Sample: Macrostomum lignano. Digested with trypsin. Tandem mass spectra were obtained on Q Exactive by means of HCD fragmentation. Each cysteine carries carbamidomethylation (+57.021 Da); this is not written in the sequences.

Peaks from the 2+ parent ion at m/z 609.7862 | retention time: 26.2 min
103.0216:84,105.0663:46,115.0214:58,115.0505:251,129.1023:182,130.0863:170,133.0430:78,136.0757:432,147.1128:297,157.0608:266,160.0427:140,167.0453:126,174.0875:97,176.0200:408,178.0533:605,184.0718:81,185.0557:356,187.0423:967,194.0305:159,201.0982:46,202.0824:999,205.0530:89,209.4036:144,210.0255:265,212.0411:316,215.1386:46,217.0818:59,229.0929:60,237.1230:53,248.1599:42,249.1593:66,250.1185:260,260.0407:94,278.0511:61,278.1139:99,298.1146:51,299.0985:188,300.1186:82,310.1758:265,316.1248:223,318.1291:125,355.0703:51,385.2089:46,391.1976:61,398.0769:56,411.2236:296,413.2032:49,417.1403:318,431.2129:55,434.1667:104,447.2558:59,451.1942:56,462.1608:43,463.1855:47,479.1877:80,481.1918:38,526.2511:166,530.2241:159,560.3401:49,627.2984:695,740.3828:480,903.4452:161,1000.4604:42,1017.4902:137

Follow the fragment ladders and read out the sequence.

The precursor is at m/z 609.7862, its charge is 2+, and its neutral mass is 1217.558 Da.

y ladder, read from the C-terminal end, beginning with water plus a proton (19.018):
y1 147.1128: +128.0950 = K
y2 310.1758: +163.0630 = Y
y3 411.2236: +101.0478 = T
y4 526.2511: +115.0275 = D
y5 627.2984: +101.0473 = T
y6 740.3828: +113.0844 = L/I
y7 903.4452: +163.0624 = Y
y8 1017.4902: +114.0450 = N
Between the last y ion and the whole peptide (MH+): 201.07 = maybe N + S; order not shown

b series, reading in from the N-terminus, initial value a proton (1.007):
b2 202.0824: +201.0751 = maybe N + S; order not shown
b3 316.1248: +114.0424 = N
b4 479.1877: +163.0629 = Y

These singly charged ions give only part of the sequence: (201.0751 Da)NYLTDTYK. I and L are not distinguished.

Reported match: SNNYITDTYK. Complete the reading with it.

Gap 201.0751 -> SN (201.075)
Its calculated mass is 1217.556 Da, and the precursor gives 1217.558.

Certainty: 0.99
Ions assigned:
- 202.0824: b2
- 627.2984: y5
- 740.3828: y6
- 136.0757: imm. Y
- 185.0557: b2-NH3
- 147.1128: y1
- 411.2236: y3
- 310.1758: y2
- 250.1185: internal NY-CO
- 316.1248: b3
- 299.0985: b3-NH3
- 129.1023: y1-H2O
- 130.0863: y1-NH3
- 526.2511: y4
- 903.4452: y7
- 1017.4902: y8
- 318.1291: internal TDT
- 278.1139: internal NY
- 174.0875: a2
- 300.1186: internal TDT-H2O
- 184.0718: b2-H2O
- 479.1877: b4
- 391.1976: internal NYI
- 229.0929: internal NN
- 217.0818: internal TD
- 451.1942: a4
- 431.2129: internal ITDT
- 298.1146: b3-H2O
- 215.1386: internal IT
- 201.0982: internal NN-CO
- 462.1608: b4-NH3
- 1000.4604: y8-NH3
- 481.1918: internal TDTY